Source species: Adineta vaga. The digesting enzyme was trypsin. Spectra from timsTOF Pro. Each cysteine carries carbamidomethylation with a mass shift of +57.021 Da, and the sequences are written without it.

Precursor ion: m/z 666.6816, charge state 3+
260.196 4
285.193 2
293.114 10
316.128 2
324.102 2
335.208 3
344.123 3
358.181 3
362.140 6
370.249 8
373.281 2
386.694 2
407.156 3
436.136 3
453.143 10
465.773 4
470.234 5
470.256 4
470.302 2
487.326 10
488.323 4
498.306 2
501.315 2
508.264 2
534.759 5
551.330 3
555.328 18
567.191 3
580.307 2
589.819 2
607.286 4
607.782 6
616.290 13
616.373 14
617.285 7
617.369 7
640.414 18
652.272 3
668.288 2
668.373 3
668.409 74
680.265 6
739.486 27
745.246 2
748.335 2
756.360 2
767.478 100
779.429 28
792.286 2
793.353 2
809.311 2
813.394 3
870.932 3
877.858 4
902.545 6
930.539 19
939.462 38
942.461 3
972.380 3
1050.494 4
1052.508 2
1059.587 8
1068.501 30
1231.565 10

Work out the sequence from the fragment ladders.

The precursor's neutral mass is 1997.023 Da, given m/z 666.6816 and charge 3+.

The y-ion series, read from the C-terminus, with a start of 19.018 (water plus a proton):
y2 260.196: +241.178 = a gap consistent with K + L/I
y3 373.281: +113.085 = L/I
y4 487.326: +114.045 = N
y5 616.373: +129.047 = E
y6 779.429: +163.056 = Y
y7 939.462: +160.033 = C(+57.02)
y8 1068.501: +129.039 = E
y9 1231.565: +163.064 = Y
From the last y ion to the whole peptide (MH+): 766.47 = a gap that this step does not resolve

b ions read from the N-terminal end; the starting point is a proton (1.007):
b 498.306: +497.299 = a gap that this step does not resolve
b 555.328: +57.022 = G
b 668.409: +113.081 = L/I
b 767.478: +99.069 = V
b 930.539: +163.061 = Y
b 1059.587: +129.048 = E

Partial sequence: [gap 497.299]GLVYECYENL[gap 241.178]. Any L could be I.

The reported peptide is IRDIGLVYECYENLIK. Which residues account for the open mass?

Gap 497.299 -> IRDI (497.296)
Gap 241.178 -> IK (241.179)
Total: 1997.029 Da calculated, 1997.023 Da from the precursor.

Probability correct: 99%
Fragment matches:
767.478 b7
668.409 b6
939.462 y7
1068.501 y8
779.429 y6
739.486 a7
930.539 b8
640.414 a6
555.328 b5
616.373 y5
616.290 y9 2+
453.143 internal-YEC
1231.565 y9
487.326 y4
293.114 internal-YE
1059.587 b9
607.782 y9-NH3 2+
902.545 a8
470.234 y7 2+
534.759 y8 2+
1050.494 y8-H2O
260.196 y2
607.286 y9-H2O 2+
465.773 b8 2+
407.156 internal-YEN
567.191 internal-CYEN
813.394 b13 2+
373.281 y3
498.306 b4
324.102 internal-CY
756.360 b12 2+
470.302 y4-NH3